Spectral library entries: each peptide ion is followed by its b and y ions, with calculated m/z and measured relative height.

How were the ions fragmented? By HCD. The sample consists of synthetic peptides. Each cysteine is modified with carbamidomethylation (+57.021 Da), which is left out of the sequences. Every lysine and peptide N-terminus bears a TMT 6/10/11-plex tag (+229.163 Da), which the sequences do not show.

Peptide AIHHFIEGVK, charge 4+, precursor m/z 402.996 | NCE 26
238.176	2.00 y2++,
331.208	2.00 y4++,
344.708	36.01 b4++,
359.873	1.00 b7+++,
376.276	100.00 y1,
378.880	3.00 b8+++,
414.291	2.00 b2,
418.242	45.00 b5++,
461.284	4.00 y6++,
474.784	16.00 b6++,
475.344	3.00 y2,
532.366	9.00 y3,
539.306	10.00 b7++,
551.350	17.00 b3,
567.817	48.00 b8++,
661.408	2.00 y4,
688.409	5.00 b4,
835.478	2.00 b5

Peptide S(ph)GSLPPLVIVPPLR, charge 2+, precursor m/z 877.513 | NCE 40
175.119	37.01 y1,
288.203	2.00 y2,
385.256	7.00 y3,
397.169	18.01 b1,
454.190	4.00 b2,
482.309	93.02 y4,
502.337	2.00 y9++,
541.222	13.00 b3,
550.863	17.00 y10++,
581.377	18.01 y5,
654.306	21.00 b4,
694.461	16.00 y6,
751.359	2.00 b5,
793.529	11.00 y7,
906.614	4.00 y8,
961.496	5.00 b7,
1003.666	21.00 y9,
1060.564	3.00 b8,
1100.719	100.00 y10,
1173.648	2.00 b9,
1213.803	10.00 y11,
1272.717	1.00 b10,
1300.835	5.00 y12,
1357.857	15.00 y13

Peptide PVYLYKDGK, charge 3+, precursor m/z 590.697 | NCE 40
327.223	2.00 b1,
376.276	46.00 y1,
426.291	34.01 b2,
433.297	100.00 y2,
453.295	7.00 y4++,
534.826	11.00 y5++,
548.324	34.01 y3,
589.355	35.01 b3,
611.884	5.00 b6++,
669.397	22.00 b7++,
672.900	21.00 y7++,
702.439	25.00 b4,
722.434	7.00 y8++,
865.502	11.00 b5,
905.582	11.00 y4,
1068.645	13.00 y5,
1344.793	3.00 y7,
1443.861	3.00 y8